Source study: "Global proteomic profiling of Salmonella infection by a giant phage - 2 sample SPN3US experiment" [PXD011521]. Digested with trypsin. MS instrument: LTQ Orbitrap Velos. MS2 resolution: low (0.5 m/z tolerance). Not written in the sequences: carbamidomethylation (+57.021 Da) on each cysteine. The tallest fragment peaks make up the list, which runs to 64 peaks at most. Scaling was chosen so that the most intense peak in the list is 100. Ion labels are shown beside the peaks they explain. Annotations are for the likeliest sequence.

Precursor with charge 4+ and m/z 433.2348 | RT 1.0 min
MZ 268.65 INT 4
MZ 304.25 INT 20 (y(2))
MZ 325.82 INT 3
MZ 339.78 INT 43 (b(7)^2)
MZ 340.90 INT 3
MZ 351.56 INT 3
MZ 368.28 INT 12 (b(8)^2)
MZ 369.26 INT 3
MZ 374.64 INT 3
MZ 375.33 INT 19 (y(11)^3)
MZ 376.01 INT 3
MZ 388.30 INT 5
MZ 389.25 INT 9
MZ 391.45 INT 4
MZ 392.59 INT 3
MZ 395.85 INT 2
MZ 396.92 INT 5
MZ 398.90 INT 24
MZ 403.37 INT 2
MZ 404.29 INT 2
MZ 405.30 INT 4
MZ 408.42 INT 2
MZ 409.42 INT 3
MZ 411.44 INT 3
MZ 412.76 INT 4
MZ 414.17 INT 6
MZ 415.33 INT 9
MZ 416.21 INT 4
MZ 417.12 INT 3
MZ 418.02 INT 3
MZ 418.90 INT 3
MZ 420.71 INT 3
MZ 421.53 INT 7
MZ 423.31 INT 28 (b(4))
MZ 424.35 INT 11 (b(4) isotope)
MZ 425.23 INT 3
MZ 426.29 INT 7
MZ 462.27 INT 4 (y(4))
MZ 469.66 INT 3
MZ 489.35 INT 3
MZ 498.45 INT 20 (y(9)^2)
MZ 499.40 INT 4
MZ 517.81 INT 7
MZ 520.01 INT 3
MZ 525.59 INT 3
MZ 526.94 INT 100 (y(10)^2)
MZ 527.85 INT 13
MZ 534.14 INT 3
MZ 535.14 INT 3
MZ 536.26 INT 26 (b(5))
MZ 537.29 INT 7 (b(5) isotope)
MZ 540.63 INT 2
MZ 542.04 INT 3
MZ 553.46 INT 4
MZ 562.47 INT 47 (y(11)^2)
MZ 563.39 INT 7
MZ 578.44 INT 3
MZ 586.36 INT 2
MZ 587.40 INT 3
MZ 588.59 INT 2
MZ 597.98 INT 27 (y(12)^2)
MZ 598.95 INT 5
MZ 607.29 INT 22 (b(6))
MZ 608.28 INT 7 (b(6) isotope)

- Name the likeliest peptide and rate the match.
  HDAVLAAGGLHIIGTER
Conf.: 99%